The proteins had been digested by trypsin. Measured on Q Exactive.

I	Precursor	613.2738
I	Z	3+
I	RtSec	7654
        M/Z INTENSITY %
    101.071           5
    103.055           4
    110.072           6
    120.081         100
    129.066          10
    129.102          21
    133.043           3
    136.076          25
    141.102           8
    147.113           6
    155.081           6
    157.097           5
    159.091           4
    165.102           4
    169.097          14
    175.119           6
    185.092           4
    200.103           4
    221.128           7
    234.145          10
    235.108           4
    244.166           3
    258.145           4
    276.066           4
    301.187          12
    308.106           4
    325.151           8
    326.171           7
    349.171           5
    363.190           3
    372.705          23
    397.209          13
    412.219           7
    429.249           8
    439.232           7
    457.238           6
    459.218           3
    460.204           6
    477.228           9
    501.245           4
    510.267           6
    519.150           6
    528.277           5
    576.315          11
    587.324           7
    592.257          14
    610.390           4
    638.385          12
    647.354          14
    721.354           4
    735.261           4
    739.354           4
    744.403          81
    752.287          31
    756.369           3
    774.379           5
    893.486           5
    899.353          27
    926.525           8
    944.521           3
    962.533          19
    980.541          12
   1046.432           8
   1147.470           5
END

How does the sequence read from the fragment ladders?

The precursor has m/z 613.2738 and charge 3+, which gives a neutral mass of 1836.800 Da.

y ladder, starting at 19.018 for water plus a proton, read from the C-terminus:
y1 147.113: +128.095 = K
y2 234.145: +87.032 = S
y3 349.171: +115.026 = D
y4 477.228: +128.057 = Q
y5 592.257: +115.029 = D
y6 752.287: +160.030 = C(+57.02)
y7 899.353: +147.066 = F
y8 1046.432: +147.079 = F
y9 1147.470: +101.038 = T
MH+ - last y ion: 690.34 = residues left unassigned

b series, read from the N-terminus, starting from a proton (1.007):
b ion 129.066: +128.059 = maybe Q, or A + G; order not shown
b ion 200.103: +71.037 = A
b ion 457.238: +257.135 = maybe A + W, or E + K, or R + T; order not shown
b ion 528.277: +71.039 = A

From b 528.277, y 1147.470 and the neutral mass: 163.07 = Y

From these steps alone: (128.059 Da)A(257.135 Da)AYTFFC[+57.0215]DQDSK.

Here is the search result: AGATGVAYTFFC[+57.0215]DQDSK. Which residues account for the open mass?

128.059: AG, 128.059 by calculation
257.135: TGV, 257.138 by calculation
Whole peptide: calculated 1836.799 Da, measured 1836.800.

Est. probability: 0.99
What each peak is: 101.071 (a2); 120.081 (F immonium); 129.066 (b2); 129.102 (y1-H2O); 133.043 (C(cam) immonium); 136.076 (Y immonium); 147.113 (y1); 157.097 (int GV); 200.103 (b3); 234.145 (y2); 235.108 (int AY); 258.145 (int TGV); 276.066 (int C[+57.0215]D); 308.106 (int FC[+57.0215]); 349.171 (y3); 429.249 (a6); 439.232 (b6-H2O); 457.238 (b6); 459.218 (y4-H2O); 460.204 (y4-NH3); 477.228 (y4); 510.267 (b7-H2O); 519.150 (int C[+57.0215]DQD); 528.277 (b7); 592.257 (y5); 735.261 (y6-NH3); 752.287 (y6); 774.379 (b9-H2O); 899.353 (y7); 1046.432 (y8); 1147.470 (y9)